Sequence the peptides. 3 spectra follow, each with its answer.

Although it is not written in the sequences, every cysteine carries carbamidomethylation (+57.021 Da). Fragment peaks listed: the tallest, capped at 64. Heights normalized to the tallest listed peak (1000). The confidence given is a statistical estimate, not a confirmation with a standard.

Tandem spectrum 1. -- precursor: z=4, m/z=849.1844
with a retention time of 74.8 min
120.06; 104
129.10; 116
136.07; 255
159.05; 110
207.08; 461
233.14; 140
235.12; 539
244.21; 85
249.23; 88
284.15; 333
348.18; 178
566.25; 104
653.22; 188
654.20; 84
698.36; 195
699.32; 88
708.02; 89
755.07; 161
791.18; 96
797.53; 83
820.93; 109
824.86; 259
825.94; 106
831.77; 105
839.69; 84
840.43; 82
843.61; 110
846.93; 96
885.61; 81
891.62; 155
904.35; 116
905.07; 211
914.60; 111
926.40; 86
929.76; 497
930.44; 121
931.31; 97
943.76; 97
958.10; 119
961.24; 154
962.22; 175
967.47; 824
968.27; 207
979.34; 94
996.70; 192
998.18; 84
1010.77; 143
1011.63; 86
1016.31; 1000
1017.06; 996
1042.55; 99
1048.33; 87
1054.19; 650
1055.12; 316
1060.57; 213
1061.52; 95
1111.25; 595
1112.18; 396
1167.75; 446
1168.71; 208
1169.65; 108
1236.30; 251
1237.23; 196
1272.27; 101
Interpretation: AYIFIDEAHITQALIWLSQRQKDNGCFR
Estimated confidence: very strong, 99%
Annotation: 653.22 y5, 698.36 y11²⁺, 755.07 y12²⁺, 904.35 y14²⁺, 961.24 y15²⁺, 996.70 y16²⁺, 1111.25 y18²⁺, 1167.75 y19²⁺, 1236.30 y20²⁺, 929.76 y23³⁺, 967.47 y24³⁺, 1016.31 y25³⁺, 1054.19 y26³⁺, 235.12 b2, 348.18 b3, 943.76 b16²⁺, 914.60 b23³⁺, 1042.55 b9-H2O, 207.08 a2, 1060.57 b9 or y17²⁺, 120.06 imm F, 136.07 imm Y, 159.05 imm W, 654.20 y5 13C

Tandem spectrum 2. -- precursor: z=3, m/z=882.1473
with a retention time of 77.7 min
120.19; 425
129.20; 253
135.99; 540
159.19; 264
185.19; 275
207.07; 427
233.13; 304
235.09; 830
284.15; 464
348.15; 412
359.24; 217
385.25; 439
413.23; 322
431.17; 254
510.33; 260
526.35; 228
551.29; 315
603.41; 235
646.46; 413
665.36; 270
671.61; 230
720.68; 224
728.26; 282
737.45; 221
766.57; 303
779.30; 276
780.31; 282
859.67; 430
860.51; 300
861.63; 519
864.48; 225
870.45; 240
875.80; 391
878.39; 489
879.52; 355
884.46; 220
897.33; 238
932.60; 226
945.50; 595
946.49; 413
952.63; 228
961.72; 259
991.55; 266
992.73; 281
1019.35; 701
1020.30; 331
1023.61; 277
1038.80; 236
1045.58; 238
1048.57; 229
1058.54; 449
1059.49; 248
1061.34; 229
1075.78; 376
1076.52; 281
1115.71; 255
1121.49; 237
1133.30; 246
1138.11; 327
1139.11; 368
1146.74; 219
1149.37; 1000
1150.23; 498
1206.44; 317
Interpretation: AYIFIDEAHITQALIWLSQRQK
Estimated confidence: very strong, 99%
Annotation: 431.17 y3, 646.46 y5, 945.50 y7, 1058.54 y8, 861.63 y14²⁺, 897.33 y15²⁺, 961.72 y16²⁺, 1019.35 y17²⁺, 1075.78 y18²⁺, 1149.37 y19²⁺, 766.57 y19³⁺, 235.09 b2, 348.15 b3, 737.45 b13²⁺, 413.23 y3-H2O, 952.63 y16-H2O²⁺, 207.07 a2, 120.19 imm F, 135.99 imm Y, 159.19 imm W, 946.49 y7 13C, 1059.49 y8 13C

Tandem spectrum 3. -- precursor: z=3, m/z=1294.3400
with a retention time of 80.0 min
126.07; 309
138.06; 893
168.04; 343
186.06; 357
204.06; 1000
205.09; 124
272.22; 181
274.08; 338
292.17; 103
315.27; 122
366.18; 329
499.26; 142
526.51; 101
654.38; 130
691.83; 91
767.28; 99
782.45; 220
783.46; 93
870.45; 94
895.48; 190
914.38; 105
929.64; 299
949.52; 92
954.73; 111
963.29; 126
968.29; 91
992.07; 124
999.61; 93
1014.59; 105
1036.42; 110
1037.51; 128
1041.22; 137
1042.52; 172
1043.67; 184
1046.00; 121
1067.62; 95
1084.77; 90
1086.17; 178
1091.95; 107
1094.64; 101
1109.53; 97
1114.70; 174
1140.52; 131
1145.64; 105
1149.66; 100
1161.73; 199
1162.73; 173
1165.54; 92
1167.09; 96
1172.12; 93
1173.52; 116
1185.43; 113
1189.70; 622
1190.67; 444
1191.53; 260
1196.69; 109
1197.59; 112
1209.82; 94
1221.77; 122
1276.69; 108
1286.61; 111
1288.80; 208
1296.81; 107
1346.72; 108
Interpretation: RTVAAPSVFIFPPSDEQLKSGTASVVCLLNNFYPR
Estimated confidence: strong, 90%
Annotation: 272.22 y2, 1036.42 y8, 1196.69 y9, 1346.72 y24²⁺, 499.26 b5, 782.45 b8, 929.64 b9, 1189.70 b11, 1286.61 b12, 1086.17 b20²⁺, 1114.70 b21²⁺, 949.52 b27³⁺, 1014.59 a10, 1161.73 a11, 1042.52 b10 or b19²⁺, 783.46 b8 13C, 1190.67 b11 13C

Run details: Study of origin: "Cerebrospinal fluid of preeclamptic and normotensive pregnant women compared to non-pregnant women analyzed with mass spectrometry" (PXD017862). The sample is from Homo sapiens. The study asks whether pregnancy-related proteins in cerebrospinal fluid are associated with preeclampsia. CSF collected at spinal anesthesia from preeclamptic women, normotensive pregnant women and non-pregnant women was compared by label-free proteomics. CSF (1 mL) taken before anesthetic administration, centrifuged within one hour, stored at -80 °C; label-free LC-MS/MS on an Orbitrap Fusion Lumos. Sample details: material: cerebrospinal fluid. Cleavage enzyme: trypsin. Run on Orbitrap Fusion Lumos, fragmented with HCD. Low-resolution MS/MS; allow 0.5 m/z on fragment masses.